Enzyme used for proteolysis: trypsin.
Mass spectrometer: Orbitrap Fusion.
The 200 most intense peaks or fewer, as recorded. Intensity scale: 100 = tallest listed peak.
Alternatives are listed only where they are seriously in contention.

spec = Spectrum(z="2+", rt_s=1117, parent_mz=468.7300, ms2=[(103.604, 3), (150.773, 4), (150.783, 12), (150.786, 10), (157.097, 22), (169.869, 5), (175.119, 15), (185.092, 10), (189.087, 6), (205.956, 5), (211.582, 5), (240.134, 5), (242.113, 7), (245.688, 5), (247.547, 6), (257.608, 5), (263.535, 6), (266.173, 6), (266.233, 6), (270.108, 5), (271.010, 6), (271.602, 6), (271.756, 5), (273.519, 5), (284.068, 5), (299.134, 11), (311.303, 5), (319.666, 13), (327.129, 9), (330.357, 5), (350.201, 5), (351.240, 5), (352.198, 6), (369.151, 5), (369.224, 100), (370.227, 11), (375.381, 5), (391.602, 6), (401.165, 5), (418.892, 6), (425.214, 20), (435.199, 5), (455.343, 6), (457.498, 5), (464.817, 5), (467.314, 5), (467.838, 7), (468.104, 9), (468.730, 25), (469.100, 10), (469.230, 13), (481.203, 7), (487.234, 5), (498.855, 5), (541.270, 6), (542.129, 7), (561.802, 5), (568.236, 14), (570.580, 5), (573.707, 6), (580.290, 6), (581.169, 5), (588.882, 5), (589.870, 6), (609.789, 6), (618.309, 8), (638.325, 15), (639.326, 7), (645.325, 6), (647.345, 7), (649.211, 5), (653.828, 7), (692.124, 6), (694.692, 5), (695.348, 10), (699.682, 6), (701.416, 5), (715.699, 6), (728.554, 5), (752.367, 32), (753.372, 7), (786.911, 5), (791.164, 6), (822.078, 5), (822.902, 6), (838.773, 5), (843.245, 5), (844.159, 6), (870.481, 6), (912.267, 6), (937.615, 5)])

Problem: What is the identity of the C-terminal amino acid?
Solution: Residue: arginine (R).

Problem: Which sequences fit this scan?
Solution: SPGGPGDPPR
Estimated probability: 99%

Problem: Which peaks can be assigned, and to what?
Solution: 157.10 [a2], 175.12 [y1], 185.09 [b2], 242.11 [b3], 270.11 [internal-PGD], 299.13 [b4], 319.67 [y6++], 327.13 [internal-GPGD], 352.20 [y3-NH3], 369.22 [y3], 370.23 [y3 iso1], 425.21 [y9++], 435.20 [b6-H2O], 468.73 [precursor++], 469.23 [precursor++ iso1], 481.20 [internal-PGGPGD], 541.27 [y5], 568.24 [b7], 638.33 [y6], 639.33 [y6 iso1], 695.35 [y7], 752.37 [y8], 753.37 [y8 iso1]

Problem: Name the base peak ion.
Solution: Ion: y3. m/z: 369.224. Corresponds to the last 3 residues (PPR), charge 1+.